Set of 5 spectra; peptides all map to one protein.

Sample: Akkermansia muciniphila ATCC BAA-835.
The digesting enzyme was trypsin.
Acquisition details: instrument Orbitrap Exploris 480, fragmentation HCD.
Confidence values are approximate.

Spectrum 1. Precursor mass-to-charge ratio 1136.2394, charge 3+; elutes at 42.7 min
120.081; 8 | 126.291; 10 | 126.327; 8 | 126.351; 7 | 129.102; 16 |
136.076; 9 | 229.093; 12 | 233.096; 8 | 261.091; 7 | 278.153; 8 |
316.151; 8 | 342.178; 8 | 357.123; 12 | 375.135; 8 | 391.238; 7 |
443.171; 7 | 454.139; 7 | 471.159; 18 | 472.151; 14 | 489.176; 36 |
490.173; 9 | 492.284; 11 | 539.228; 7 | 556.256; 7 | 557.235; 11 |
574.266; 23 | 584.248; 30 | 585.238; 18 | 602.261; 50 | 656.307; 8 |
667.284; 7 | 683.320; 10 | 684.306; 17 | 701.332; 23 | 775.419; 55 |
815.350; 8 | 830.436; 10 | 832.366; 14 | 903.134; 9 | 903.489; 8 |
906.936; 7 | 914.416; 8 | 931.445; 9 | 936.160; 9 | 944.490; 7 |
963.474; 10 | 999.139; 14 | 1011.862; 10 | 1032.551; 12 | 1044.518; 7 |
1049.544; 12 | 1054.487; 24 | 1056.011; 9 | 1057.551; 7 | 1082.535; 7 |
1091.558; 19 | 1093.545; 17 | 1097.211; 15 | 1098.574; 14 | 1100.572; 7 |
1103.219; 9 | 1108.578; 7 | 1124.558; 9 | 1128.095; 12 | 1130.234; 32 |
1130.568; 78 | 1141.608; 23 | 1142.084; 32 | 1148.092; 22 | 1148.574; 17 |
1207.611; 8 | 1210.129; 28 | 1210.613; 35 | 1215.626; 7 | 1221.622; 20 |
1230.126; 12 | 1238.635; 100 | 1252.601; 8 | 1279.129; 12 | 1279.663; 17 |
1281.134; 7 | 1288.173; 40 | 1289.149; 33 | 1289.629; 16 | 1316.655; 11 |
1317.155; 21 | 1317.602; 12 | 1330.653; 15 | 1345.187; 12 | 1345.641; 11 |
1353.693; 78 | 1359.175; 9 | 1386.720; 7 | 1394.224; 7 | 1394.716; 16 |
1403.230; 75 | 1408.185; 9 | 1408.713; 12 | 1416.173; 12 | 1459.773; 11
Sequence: EMNNIVMVGHSMGGLITRFNNSTKPWTLMK (0.99)
Explained peaks:
- imm F, 120.081
- y1-18, 129.102
- int(NN), 229.093
- a2, 233.096
- b2, 261.091
- y2, 278.153
- int(NNI), 342.178
- b3-18, 357.123
- b3, 375.135
- y3, 391.238
- b4-17, 472.151
- b4, 489.176
- y4, 492.284
- a5, 574.266
- b5-18, 584.248
- b5-17, 585.238
- b5, 602.261
- b6-18, 683.320
- b6-17, 684.306
- b6, 701.332
- y6, 775.419
- b7-17, 815.350
- b7, 832.366
- b8-17, 914.416
- b8, 931.445
- y18^2+, 1032.551
- b19^2+, 1044.518
- y28^3+, 1049.544
- precursor-18^3+, 1130.234
- precursor-17^3+, 1130.568
- y20^2+, 1141.608
- y21^2+, 1210.129
- y22-17^2+, 1230.126
- y22^2+, 1238.635
- b23^2+, 1252.601
- y23-17^2+, 1279.663
- y23^2+, 1288.173
- b24^2+, 1316.655
- b24^2+ isotope, 1317.155
- y24-17^2+, 1345.187
- y24^2+, 1353.693
- y25-18^2+, 1394.224
- y25-17^2+, 1394.716
- y25^2+, 1403.230
- y26^2+, 1459.773

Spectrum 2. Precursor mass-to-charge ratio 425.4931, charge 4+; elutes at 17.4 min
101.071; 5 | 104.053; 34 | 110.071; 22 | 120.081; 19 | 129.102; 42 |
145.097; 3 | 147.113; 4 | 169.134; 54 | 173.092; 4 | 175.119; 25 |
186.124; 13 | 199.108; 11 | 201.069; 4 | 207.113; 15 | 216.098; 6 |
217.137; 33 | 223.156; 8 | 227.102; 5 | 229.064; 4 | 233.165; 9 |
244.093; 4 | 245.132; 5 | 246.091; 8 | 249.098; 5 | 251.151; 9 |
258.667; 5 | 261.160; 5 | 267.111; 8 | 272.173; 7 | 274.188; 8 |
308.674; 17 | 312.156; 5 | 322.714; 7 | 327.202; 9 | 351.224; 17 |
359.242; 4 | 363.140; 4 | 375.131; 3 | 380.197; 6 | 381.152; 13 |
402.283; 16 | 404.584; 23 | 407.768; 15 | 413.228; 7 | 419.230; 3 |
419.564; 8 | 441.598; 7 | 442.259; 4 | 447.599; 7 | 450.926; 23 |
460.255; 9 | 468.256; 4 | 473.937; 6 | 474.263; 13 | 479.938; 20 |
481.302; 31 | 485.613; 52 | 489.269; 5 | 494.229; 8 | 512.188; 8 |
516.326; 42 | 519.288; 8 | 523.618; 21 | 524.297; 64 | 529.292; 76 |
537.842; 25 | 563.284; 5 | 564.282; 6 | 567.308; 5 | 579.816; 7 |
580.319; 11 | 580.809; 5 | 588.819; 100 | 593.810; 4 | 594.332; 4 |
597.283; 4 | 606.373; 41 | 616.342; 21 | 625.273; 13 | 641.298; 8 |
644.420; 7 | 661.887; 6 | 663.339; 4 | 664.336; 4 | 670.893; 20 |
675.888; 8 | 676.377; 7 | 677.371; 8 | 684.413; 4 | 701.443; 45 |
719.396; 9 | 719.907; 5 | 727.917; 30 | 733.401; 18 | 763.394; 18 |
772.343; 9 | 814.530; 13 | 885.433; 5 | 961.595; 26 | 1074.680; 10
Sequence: LMNEHIFIGKNKVR (0.99)
Explained peaks:
- imm M, 104.053
- imm H, 110.071
- imm F, 120.081
- y1, 175.119
- int(GK), 186.124
- int(NE-28), 216.098
- a2, 217.137
- int(HI-28), 223.156
- int(IF-28), 233.165
- int(NE), 244.093
- b2, 245.132
- int(MN), 246.091
- int(EH-18), 249.098
- int(HI), 251.151
- y4^2+, 258.667
- int(IF), 261.160
- int(EH), 267.111
- y2, 274.188
- y5^2+, 322.714
- y6^2+, 351.224
- int(NEH-18), 363.140
- int(MNE), 375.131
- int(NEH), 381.152
- y3, 402.283
- y10^3+, 404.584
- y7^2+, 407.768
- y11^3+, 447.599
- y8^2+, 481.302
- y12^3+, 485.613
- y4, 516.326
- y13^3+, 529.292
- y9^2+, 537.842
- a5, 597.283
- y10^2+, 606.373
- b5, 625.273
- y5, 644.420
- y11-18^2+, 661.887
- y11^2+, 670.893
- y6-17, 684.413
- y6, 701.443
- y12-17^2+, 719.396
- y12^2+, 727.917
- y7, 814.530
- b7, 885.433
- y8, 961.595
- y9, 1074.680

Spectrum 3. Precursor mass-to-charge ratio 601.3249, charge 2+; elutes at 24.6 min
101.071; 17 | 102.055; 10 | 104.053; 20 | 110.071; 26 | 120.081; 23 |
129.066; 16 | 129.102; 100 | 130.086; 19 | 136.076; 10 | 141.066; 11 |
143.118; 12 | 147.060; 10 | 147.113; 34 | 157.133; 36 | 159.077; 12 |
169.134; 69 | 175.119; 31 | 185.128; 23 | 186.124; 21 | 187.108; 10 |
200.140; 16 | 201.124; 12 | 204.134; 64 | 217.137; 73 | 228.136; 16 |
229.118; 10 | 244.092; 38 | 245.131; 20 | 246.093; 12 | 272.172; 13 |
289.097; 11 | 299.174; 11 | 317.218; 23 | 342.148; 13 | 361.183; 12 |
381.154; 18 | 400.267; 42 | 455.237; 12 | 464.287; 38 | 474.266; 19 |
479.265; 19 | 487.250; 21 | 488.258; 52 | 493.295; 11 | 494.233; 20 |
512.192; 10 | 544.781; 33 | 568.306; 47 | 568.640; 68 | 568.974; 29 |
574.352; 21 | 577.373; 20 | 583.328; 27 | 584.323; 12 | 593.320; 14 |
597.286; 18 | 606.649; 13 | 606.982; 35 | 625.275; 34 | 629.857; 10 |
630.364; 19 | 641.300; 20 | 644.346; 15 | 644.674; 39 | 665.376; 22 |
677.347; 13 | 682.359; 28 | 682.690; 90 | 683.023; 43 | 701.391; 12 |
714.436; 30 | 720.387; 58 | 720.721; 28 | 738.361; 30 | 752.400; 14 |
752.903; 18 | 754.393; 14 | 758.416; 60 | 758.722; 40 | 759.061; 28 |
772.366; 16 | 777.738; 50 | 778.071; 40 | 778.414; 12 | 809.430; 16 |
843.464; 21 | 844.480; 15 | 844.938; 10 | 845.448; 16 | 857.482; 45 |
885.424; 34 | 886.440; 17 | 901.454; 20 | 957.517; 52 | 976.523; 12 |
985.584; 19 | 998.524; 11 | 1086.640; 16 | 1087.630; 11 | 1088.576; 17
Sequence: LMNEHIFIGK (0.99)
Explained peaks:
- imm E, 102.055
- imm M, 104.053
- imm H, 110.071
- imm F, 120.081
- y1-18, 129.102
- y1-17, 130.086
- y1, 147.113
- y2-18, 186.124
- y2-17, 187.108
- y2, 204.134
- a2, 217.137
- b2, 245.131
- y3, 317.218
- b3-17, 342.148
- int(NEH), 381.154
- y4, 464.287
- y8^2+, 479.265
- int(NEHI), 494.233
- int(MNEH), 512.192
- y9^2+, 544.781
- y5, 577.373
- a5, 597.286
- b5, 625.275
- y6, 714.436
- b6, 738.361
- y7, 843.464
- b7, 885.424
- y8, 957.517
- b8, 998.524
- y9, 1088.576

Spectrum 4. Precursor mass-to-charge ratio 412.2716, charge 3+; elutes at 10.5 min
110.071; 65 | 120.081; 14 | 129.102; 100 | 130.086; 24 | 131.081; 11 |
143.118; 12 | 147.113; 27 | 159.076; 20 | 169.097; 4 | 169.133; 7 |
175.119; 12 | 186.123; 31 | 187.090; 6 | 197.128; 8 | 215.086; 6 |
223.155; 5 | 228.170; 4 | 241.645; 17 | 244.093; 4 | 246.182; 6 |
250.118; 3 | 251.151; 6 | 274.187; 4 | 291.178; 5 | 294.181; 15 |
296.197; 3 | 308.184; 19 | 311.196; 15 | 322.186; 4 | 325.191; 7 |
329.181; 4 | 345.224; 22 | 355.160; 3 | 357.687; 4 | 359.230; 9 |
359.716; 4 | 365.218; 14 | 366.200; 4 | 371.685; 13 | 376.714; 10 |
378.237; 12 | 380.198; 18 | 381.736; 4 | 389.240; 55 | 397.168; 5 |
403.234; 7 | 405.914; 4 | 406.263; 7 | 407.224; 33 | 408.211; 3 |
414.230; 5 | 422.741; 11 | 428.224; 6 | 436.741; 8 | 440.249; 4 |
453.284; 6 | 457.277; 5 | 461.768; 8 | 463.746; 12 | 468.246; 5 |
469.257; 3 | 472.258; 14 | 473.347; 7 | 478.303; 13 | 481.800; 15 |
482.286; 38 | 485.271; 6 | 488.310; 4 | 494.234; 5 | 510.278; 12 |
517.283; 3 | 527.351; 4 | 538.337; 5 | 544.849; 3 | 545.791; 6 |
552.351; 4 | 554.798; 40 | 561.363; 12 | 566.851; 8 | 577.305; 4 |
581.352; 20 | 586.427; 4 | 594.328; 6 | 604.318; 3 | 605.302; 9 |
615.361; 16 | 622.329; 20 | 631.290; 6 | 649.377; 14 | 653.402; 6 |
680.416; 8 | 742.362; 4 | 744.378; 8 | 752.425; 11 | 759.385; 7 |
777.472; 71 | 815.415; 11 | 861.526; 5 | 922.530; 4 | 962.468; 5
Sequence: ILREHLVKVK (0.99)
Explained peaks:
- imm H, 110.071
- y1-18, 129.102
- y1-17, 130.086
- y1, 147.113
- y2-18, 228.170
- y2, 246.182
- b5^2+, 325.191
- b6^2+, 381.736
- precursor-18^3+, 406.263
- y4, 473.347
- b9^2+, 544.849
- y9-18^2+, 552.351
- y9^2+, 561.363
- y5, 586.427
- b5, 649.377
- b7, 861.526
Apparently also in the isolation window: TGLGKPVVHAVR [z=3] - b2 159.076, y1 175.119, y2 274.187, b4 329.181, y3 345.224, b5 457.277, y4 482.286, y5 581.352, b7 653.402, y6 680.416, y7 777.472

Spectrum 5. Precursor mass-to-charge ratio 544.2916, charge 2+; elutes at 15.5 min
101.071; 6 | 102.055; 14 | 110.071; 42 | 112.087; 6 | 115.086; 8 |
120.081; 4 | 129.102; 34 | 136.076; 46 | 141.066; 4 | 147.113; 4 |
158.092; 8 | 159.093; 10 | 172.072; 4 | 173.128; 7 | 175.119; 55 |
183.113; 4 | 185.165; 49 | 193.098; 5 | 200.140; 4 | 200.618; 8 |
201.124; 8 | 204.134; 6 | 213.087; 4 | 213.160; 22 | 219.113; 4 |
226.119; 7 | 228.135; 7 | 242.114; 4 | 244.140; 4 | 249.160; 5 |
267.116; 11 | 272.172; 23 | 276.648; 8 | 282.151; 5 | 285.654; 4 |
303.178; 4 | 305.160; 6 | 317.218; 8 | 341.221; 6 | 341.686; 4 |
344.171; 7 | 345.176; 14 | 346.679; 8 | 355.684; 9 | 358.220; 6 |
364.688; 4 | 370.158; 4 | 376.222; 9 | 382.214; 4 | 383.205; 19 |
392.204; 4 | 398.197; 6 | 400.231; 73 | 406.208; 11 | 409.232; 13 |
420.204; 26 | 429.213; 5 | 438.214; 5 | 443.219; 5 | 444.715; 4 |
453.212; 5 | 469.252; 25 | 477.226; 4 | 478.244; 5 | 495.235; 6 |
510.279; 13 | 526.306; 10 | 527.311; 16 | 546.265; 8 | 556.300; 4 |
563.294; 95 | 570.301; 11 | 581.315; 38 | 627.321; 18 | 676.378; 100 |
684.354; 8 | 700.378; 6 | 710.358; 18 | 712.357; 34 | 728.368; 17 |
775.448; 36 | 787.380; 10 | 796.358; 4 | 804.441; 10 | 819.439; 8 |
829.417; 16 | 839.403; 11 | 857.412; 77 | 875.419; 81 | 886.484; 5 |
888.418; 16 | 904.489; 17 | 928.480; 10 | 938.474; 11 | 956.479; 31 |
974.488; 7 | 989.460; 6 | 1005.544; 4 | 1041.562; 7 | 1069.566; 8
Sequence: IVYMATPHR (0.99)
Explained peaks:
- imm H, 110.071
- imm R-17, 112.087
- imm Y, 136.076
- y1-17, 158.092
- y1, 175.119
- a2, 185.165
- b2, 213.160
- b3, 376.222
- y3-17, 392.204
- y3, 409.232
- y7-18^2+, 429.213
- y7^2+, 438.214
- y4, 510.279
- y5, 581.315
- y6, 712.357
- y7-18, 857.412
- y7, 875.419
- y8-18, 956.479
- y8, 974.488
Apparently also in the isolation window: RSPQTGTEVIYPQR [z=3] - b2 244.140, y2 303.178, y3 400.231, b4 469.252, y4 563.294, b5 570.301, b6 627.321, y5 676.378, b7 728.368, y6 775.448, y7 904.489, y8 1005.544, b10 1069.566

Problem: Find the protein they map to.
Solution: Alpha/beta hydrolase (Amuc_0194, B2UM89).

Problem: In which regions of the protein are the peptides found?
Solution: LMNEHIFIGK (185-194), LMNEHIFIGKNKVR (185-198), EMNNIVMVGHSMGGLITRFNNSTKPWTLMK (320-349), IVYMATPHR (399-407), ILREHLVKVK (538-547).

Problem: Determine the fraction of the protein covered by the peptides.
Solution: 11% (63 of 577 residues).